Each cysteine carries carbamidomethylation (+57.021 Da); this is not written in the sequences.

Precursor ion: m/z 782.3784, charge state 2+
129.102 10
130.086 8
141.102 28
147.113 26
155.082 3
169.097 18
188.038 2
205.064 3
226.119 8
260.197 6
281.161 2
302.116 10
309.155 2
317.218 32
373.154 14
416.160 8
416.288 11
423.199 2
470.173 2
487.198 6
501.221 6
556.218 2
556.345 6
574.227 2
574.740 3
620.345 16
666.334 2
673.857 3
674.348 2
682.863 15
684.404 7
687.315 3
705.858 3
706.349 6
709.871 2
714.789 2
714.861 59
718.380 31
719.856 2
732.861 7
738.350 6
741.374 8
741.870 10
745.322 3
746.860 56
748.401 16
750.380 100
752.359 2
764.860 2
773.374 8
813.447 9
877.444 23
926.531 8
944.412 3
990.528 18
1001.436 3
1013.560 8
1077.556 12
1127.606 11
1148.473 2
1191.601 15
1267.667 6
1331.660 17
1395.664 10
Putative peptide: APGM[+15.9949]NSLEQGM[+15.9949]VGLK [high, 99%]
Modifications: oxidation on M4 and oxidation on M11 | Calculated monoisotopic mass: 1562.7433 Da | Precursor mass error: -0.7 ppm | Bond coverage: 14 of 14 | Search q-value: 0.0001 | Taxon: Mus musculus | Neutral mass: 1562.742 Da | Order not shown by the fragments: none
Peak annotations:
- y1+, 147.113
- y2+, 260.197
- y3+, 317.218
- y4+, 416.288
- y6+, 620.345
- y7+, 748.401
- y8+, 877.444
- y9+, 990.528
- y10+, 1077.556
- y11+, 1191.601
- y13+, 1395.664
- y14++, 746.860
- b2+, 169.097
- b3+, 226.119
- b4+, 373.154
- b5+, 487.198
- b6+, 574.227
- b7+, 687.315
- b9+, 944.412
- b10+, 1001.436
- b11+, 1148.473
- y1-H2O+, 129.102
- y1-NH3+, 130.086
- y6-CH4SO+, 556.345
- y7-CH4SO+, 684.404
- y8-CH4SO+, 813.447
- y9-CH4SO+, 926.531
- y10-CH4SO+, 1013.560
- y11-CH4SO+, 1127.606
- y13-CH4SO+, 1331.660
- y14-CH4SO++, 714.861
- y14-NH3++, 738.350
- b4-CH4SO+, 309.155
- b5-CH4SO+, 423.199
- b5-NH3+, 470.173
- b6-H2O+, 556.218
- b8-CH4SO+, 752.359
- a2+, 141.102
- parent-CH4SO++, 750.380
- parent-H2O++, 773.374
- internal-PG, 155.082
- internal-GM[+15.9949], 205.064
- internal-PGM[+15.9949], 302.116
- internal-PGM[+15.9949]N, 416.160

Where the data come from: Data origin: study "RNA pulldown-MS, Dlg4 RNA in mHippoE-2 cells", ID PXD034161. The sample was obtained from Mus musculus. Experimental condition: strain: mHippoE-2; material: hippocampal cell line lysate; extract: RNA pulldown, streptavidin-agarose, biotin elution. The protease used was trypsin. The measurements were made on Q Exactive HF.